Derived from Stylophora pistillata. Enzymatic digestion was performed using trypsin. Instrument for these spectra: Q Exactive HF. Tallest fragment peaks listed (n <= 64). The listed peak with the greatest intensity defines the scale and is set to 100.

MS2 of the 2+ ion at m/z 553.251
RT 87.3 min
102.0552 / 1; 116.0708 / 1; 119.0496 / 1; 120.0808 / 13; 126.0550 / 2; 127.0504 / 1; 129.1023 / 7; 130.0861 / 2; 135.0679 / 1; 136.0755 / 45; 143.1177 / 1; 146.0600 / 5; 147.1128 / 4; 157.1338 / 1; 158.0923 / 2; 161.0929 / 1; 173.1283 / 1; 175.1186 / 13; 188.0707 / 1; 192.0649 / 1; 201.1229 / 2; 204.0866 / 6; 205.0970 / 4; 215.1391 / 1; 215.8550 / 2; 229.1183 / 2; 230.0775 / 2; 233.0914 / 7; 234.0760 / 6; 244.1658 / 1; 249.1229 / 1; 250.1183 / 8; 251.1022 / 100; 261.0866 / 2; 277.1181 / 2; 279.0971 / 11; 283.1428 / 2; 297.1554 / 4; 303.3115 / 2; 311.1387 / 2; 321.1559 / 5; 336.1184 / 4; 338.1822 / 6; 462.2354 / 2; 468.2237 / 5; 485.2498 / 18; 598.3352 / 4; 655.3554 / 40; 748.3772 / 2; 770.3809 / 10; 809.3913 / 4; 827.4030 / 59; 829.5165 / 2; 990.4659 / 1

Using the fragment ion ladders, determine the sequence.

The precursor at m/z 553.251, charge 2+, has a neutral mass of 1104.487 Da.

For the y series, read from the C-terminus and start from water plus a proton (19.018):
y1 175.1186: +156.1008 = R
y2 338.1822: +163.0636 = Y
y3 485.2498: +147.0676 = F
y4 598.3352: +113.0854 = L/I
y5 655.3554: +57.0202 = G
y6 770.3809: +115.0255 = tentatively D
y7 827.4030: +57.0221 = G
y8 990.4659: +163.0629 = Y
Between the last y ion and the whole peptide (MH+): 115.03 = tentatively D

From a start of one proton (1.007), the b ions read from the N-terminal end:
b2 279.0971: +278.0898 = a gap (could be D + Y, or F + M, or M + M(+15.99), in either order)
b3 336.1184: +57.0213 = G

That gives <115.03>YG<115.0255>GLFYR; these steps do not settle the rest. L = Leu or Ile.

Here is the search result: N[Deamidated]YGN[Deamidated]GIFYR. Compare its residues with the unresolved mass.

- N[Deamidated]: calculated 115.027, observed 115.03
- N[Deamidated]: calculated 115.027, observed 115.0255
Calculated mass 1104.488 Da; observed 1104.487 Da.

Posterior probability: 0.99
Matched peaks: 175.1186 is y(1) | 338.1822 is y(2) | 485.2498 is y(3) | 598.3352 is y(4) | 655.3554 is y(5) | 770.3809 is y(6) | 827.4030 is y(7) | 990.4659 is y(8) | 279.0971 is b(2) | 336.1184 is b(3) | 158.0923 is y(1)-NH3 | 321.1559 is y(2)-NH3 | 468.2237 is y(3)-NH3 | 261.0866 is b(2)-H2O | 251.1022 is a(2) | 230.0775 is int GN[Deamidated]G | 283.1428 is int FY-CO | 311.1387 is int FY | 120.0808 is Imm-F | 136.0755 is Imm-Y